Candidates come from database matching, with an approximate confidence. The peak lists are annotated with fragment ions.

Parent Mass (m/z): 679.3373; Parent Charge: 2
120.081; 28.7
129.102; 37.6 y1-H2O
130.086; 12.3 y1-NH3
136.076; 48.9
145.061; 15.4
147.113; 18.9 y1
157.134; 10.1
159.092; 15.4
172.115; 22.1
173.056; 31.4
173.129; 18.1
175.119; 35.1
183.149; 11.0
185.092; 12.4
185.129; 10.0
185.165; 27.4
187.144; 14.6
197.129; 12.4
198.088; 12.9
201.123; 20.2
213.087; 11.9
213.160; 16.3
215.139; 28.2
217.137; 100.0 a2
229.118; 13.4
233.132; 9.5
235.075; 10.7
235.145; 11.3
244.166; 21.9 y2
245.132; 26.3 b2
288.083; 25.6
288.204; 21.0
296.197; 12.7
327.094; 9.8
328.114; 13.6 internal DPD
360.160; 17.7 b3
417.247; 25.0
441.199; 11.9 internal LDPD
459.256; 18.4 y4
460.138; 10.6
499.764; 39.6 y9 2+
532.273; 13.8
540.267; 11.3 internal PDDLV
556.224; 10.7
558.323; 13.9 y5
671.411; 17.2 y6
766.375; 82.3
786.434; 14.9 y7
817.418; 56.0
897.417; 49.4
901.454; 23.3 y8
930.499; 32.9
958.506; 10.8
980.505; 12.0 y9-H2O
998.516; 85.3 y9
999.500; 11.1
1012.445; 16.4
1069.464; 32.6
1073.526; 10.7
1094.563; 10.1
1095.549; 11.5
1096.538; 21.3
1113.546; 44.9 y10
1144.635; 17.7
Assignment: MLDPDDLVNTPK [0.99]
Modified residues: none; Chemical formula: C58H96N14O21S; Error: +0.4 ppm; Bonds covered: 9 of 11; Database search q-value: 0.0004; Precursor neutral mass: 1356.660 Da; Order not shown by the fragments: M1-L2, N9-T10

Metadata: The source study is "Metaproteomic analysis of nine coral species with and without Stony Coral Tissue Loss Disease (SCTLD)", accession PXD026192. Enzyme used for proteolysis: trypsin. Run on Orbitrap Fusion Lumos.